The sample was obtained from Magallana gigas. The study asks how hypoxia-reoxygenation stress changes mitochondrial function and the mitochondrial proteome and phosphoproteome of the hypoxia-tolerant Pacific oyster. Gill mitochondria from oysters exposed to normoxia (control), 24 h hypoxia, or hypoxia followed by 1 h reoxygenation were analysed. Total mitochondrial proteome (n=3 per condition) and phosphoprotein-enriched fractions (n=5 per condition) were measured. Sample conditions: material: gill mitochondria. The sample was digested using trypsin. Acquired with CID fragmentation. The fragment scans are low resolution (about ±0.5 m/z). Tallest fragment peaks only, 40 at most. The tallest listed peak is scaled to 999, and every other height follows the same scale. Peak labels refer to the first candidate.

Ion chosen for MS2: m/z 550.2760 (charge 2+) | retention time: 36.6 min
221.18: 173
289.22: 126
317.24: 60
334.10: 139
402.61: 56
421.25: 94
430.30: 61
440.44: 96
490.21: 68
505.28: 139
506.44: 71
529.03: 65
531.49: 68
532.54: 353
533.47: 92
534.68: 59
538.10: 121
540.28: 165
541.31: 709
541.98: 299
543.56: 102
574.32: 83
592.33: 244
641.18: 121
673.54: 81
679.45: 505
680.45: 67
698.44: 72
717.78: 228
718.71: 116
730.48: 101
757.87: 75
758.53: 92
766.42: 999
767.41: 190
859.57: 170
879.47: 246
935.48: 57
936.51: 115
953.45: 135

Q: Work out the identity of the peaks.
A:
  221.18 b2
  317.24 y3
  334.10 b3
  421.25 b4
  430.30 y4-H2O
  440.44 y9(2+)
  490.21 b5-H2O
  505.28 y5
  541.31 p-H2O(2+)
  574.32 y6-H2O
  592.33 y6
  679.45 y7
  680.45 y7 isotope
  766.42 y8
  767.41 y8 isotope
  879.47 y9
  935.48 b10-H2O
  936.51 y10
  953.45 b10

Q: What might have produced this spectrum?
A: YGLSSSGMAVK
Confidence: very strong

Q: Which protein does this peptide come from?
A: Integrin alpha second immunoglobulin-like domain-containing protein (A0A8W8M8W7), residues 180 to 190; number of other genes with the same peptide: 1.

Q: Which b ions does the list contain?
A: b2, b3, b4 and b10.

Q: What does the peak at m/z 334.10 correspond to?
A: m/z 334.10 is identified as b3, representing the first 3 residues (YGL), charge 1+.

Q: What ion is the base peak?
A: m/z 766.42, ion y8, the last 8 residues (SSSGMAVK), charge 1+.